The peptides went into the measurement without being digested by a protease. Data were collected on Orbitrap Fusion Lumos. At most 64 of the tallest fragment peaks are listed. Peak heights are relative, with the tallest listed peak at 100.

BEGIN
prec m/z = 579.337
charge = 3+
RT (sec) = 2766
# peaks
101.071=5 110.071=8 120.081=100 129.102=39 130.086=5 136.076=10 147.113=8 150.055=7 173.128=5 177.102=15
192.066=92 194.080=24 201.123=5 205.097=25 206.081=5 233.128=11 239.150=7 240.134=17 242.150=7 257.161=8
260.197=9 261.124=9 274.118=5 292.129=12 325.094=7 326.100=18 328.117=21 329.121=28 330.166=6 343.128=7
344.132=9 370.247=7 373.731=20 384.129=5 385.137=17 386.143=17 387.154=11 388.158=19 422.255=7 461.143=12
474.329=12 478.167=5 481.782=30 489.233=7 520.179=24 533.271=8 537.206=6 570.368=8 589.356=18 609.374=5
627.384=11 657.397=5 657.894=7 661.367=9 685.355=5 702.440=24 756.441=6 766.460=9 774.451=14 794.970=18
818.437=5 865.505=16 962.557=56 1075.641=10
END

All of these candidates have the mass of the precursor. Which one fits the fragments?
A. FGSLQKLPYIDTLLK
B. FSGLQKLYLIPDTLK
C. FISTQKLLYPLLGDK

Answer: A, FGSLQKLPYIDTLLK.

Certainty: confident
Ions assigned: 120.081 (Imm-F); 962.557 (y_8); 129.102 (y_1-H2O); 481.782 (y_8++); 205.097 (b_2); 702.440 (y_6); 794.970 (y_14++); 589.356 (y_5); 865.505 (y_7); 177.102 (a_2); 774.451 (b_7); 474.329 (y_4); 292.129 (b_3); 233.128 (internal PY-CO); 136.076 (Imm-Y); 1075.641 (y_9); 260.197 (y_2); 661.367 (b_6); 261.124 (internal PY); 766.460 (y_13++); 147.113 (y_1); 257.161 (internal QK); 533.271 (b_5); 657.894 (y_11-NH3++); 489.233 (internal PYID); 242.150 (internal LQ); 370.247 (internal LQK); 756.441 (b_7-H2O); 330.166 (internal IDT); 173.128 (internal SL-CO); 657.397 (y_11-H2O++); 201.123 (internal SL); 101.071 (Imm-Q); 274.118 (b_3-H2O); 130.086 (y_1-NH3)